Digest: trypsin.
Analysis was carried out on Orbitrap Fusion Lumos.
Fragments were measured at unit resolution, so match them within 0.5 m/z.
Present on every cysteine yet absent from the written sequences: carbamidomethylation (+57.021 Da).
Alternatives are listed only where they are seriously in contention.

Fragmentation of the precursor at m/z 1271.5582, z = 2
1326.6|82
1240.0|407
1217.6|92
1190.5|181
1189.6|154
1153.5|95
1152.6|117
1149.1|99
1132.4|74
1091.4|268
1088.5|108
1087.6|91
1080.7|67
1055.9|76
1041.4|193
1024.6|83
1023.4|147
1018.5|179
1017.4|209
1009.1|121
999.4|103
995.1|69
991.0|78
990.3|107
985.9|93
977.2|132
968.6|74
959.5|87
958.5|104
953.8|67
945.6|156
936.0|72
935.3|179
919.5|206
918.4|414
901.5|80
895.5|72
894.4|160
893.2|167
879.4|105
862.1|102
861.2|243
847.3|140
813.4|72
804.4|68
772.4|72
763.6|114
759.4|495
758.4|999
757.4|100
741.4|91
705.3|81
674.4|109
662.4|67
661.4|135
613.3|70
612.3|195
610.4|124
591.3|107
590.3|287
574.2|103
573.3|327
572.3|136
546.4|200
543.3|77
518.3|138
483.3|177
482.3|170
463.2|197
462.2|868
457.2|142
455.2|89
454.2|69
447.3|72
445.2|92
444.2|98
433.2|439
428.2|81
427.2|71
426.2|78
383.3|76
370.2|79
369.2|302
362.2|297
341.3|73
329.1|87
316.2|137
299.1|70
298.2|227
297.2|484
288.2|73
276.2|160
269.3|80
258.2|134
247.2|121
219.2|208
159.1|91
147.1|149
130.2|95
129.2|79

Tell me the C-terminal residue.
K, lysine.

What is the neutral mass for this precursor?
2541.102 Da, the result of (m/z minus 1.00728) times 2.

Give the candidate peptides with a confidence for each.
M[+15.9949]VDALQFHEEHGDVCPAQWEK
Chance of being right: 99%

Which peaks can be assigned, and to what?
y1-H2O (129.2) | y1 (147.1) | W immonium (159.1) | a2 (219.2) | b2 (247.2) | y2-H2O (258.2) | y2 (276.2) | b3 (362.2) | b4 (433.2) | y3-H2O (444.2) | y3 (462.2) | y3 isotope (463.2) | a5 (518.3) | b5 (546.4) | y4-H2O (572.3) | y4-NH3 (573.3) | y4-NH3 isotope (574.2) | y4 (590.3) | y4 isotope (591.3) | y5 (661.4) | y5 isotope (662.4) | b6 (674.4) | y6-NH3 (741.4) | y6 (758.4) | y6 isotope (759.4) | b7-NH3 (804.4) | y7 (918.4) | y7 isotope (919.5) | b8 (958.5) | y8 (1017.4) | b9 (1087.6) | y9 (1132.4) | y10 (1189.6) | y11 (1326.6)